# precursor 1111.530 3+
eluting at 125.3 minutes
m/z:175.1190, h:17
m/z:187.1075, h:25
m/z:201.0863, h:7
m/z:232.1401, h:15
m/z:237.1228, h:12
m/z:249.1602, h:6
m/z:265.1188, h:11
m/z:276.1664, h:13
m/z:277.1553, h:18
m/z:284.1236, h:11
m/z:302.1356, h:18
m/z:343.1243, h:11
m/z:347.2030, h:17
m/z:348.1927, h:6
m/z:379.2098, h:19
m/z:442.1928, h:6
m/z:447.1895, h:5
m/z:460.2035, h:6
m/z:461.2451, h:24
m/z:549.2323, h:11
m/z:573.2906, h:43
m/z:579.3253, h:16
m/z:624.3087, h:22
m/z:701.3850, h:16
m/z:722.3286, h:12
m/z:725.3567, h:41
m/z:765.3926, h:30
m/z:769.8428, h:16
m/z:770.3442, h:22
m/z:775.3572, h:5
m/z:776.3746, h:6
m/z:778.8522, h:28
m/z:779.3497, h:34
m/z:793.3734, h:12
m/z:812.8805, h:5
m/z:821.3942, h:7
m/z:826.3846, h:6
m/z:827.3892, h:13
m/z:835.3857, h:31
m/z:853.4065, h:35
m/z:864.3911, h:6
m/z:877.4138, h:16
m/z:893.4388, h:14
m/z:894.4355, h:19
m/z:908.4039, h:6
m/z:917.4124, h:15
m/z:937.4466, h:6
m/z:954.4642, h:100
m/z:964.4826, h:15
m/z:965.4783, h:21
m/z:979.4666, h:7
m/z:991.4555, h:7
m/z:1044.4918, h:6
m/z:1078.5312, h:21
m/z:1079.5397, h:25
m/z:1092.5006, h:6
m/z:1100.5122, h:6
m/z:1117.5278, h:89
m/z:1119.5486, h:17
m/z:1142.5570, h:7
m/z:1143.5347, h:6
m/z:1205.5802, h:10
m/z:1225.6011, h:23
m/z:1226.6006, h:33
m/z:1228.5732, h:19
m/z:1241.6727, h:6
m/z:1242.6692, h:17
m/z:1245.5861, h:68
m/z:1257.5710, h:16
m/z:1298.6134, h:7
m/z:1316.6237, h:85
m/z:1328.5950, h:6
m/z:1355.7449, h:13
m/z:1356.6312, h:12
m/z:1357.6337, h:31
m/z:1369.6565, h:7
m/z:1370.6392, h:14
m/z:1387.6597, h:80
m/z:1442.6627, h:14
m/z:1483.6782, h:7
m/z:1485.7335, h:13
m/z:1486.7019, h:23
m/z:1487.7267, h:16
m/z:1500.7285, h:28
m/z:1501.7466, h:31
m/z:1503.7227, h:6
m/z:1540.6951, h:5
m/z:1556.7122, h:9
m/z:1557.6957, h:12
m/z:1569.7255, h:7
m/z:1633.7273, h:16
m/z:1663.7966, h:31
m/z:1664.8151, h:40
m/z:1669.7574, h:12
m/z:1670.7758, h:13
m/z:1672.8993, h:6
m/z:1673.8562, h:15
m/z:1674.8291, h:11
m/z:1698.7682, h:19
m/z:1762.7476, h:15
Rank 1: AETYTGGLK(+58.01)YDANNIYLAAQYTQTYNATR
Confidence: 0.75
Precursor neutral mass: 3331.568 Da
Fragment assignments: {"175.1190": "y1", "276.1664": "y2", "347.2030": "y3", "461.2451": "y4", "624.3087": "y5", "725.3567": "y6", "853.4065": "y7", "954.4642": "y8", "1117.5278": "y9", "1245.5861": "y10", "1316.6237": "y11", "1387.6597": "y12", "1500.7285": "y13", "1663.7966": "y14", "201.0863": "b2", "302.1356": "b3", "793.3734": "b8", "979.4666": "b9", "1257.5710": "b11", "1328.5950": "b12", "1442.6627": "b13", "1556.7122": "b14", "778.8522": "b14(2+)", "1669.7574": "b15", "835.3857": "b15(2+)", "1044.4918": "b19(2+)", "937.4466": "y8-NH3", "1100.5122": "y9-NH3", "1228.5732": "y10-NH3", "1298.6134": "y11-H2O", "1369.6565": "y12-H2O", "1370.6392": "y12-NH3", "284.1236": "b3-H2O", "447.1895": "b4-H2O", "775.3572": "b8-H2O", "769.8428": "b14-H2O(2+)", "770.3442": "b14-NH3(2+)", "826.3846": "b15-H2O(2+)", "908.4039": "b16-NH3(2+)", "237.1228": "internal-TY-CO", "249.1602": "internal-IY-CO", "265.1188": "internal-TY", "277.1553": "internal-IY", "348.1927": "internal-YLA", "779.3497": "b14(2+) isotope"}

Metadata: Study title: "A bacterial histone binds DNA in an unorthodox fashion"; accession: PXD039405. The sample was digested using trypsin. These are HCD spectra.